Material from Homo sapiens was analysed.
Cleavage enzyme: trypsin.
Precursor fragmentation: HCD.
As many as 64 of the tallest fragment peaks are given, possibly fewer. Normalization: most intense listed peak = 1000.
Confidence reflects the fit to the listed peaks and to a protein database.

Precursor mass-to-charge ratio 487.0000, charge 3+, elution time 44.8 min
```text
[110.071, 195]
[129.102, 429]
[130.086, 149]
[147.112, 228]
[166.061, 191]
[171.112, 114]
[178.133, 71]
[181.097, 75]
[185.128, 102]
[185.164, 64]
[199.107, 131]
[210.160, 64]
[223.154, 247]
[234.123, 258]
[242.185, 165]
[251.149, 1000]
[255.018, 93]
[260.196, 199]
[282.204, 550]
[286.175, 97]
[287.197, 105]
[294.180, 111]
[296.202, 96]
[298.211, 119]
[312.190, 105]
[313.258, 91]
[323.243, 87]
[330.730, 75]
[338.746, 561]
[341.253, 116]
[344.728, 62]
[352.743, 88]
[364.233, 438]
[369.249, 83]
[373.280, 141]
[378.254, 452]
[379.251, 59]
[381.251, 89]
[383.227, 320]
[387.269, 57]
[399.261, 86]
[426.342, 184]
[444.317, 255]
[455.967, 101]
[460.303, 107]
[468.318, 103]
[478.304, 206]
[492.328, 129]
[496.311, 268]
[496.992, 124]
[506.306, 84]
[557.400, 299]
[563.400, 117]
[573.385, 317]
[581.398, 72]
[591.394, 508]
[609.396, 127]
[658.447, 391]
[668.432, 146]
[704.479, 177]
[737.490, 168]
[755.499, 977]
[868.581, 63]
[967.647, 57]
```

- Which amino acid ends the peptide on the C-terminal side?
  K, that is, lysine.

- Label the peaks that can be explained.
  * 147.112 = y_1 +K
* 260.196 = y_2 +L
* 373.280 = y_3 +L
* 444.317 = y_4 +A
* 557.400 = y_5 +L
* 658.447 = y_6 +T
* 755.499 = y_7 +P
* 378.254 = y_7++
* 868.581 = y_8 +I
* 967.647 = y_9 +V
* 251.149 = b_2 +LH
* 364.233 = b_3 +I
* 492.328 = b_4 +K
* 591.394 = b_5 +V
* 296.202 = b_5++
* 704.479 = b_6 +I
* 352.743 = b_6++
* 129.102 = y_1-H2O
* 130.086 = y_1-NH3
* 242.185 = y_2-H2O
* 737.490 = y_7-H2O
* 369.249 = y_7-H2O++
* 573.385 = b_5-H2O
* 287.197 = b_5-H2O++
* 223.154 = a_2
* 563.400 = a_5
* 171.112 = internal PT-CO
* 181.097 = internal PT-H2O
* 185.128 = internal LA
* 199.107 = internal PT
* 286.175 = internal TLA
* 294.180 = internal IPT-H2O
* 298.211 = internal LAL
* 312.190 = internal IPT
* 341.253 = internal IKV
* 383.227 = internal PTLA
* 399.261 = internal TLAL
* 496.311 = internal PTLAL
* 609.396 = internal PTLALL
* 110.071 = immonium H

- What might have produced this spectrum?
  LHIKVIPTLALLK - 0.90